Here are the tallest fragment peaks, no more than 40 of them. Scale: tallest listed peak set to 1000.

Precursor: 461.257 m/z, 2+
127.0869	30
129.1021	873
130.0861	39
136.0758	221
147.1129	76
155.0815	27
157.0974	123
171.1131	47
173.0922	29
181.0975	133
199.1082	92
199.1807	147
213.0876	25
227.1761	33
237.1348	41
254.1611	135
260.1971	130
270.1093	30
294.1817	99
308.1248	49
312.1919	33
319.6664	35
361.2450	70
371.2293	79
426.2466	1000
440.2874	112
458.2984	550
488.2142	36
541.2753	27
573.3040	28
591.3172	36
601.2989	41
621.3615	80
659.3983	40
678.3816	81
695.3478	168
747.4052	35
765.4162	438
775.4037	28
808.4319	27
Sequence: GVSGYPTLK (99%)
Formula: C42H68N10O13 | Theoretical neutral mass: 920.4967 Da | Share of listed intensity explained: 62% | Bond coverage: 7 of 8 | Protein match: Protein disulfide-isomerase A3 (PDIA3, P30101) | Neutral mass: 920.499 Da | Residues the ladder does not order: G1-V2
Annotation: 129.10 = a(2), 130.09 = y(1)-NH3, 136.08 = Y immonium, 147.11 = y(1), 157.10 = b(2), 171.11 = internal PT-CO, 181.10 = internal PT-H2O, 199.11 = internal PT, 260.20 = y(2), 294.18 = internal PTL-H2O, 308.12 = internal SGY, 312.19 = internal PTL, 361.25 = y(3), 440.29 = y(4)-H2O, 458.30 = y(4), 621.36 = y(5), 678.38 = y(6), 747.41 = y(7)-H2O, 765.42 = y(7), 775.40 = b(8)

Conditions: The sample comes from Homo sapiens. Protease treatment was omitted before the peptides were measured. MS/MS acquired on Orbitrap Fusion.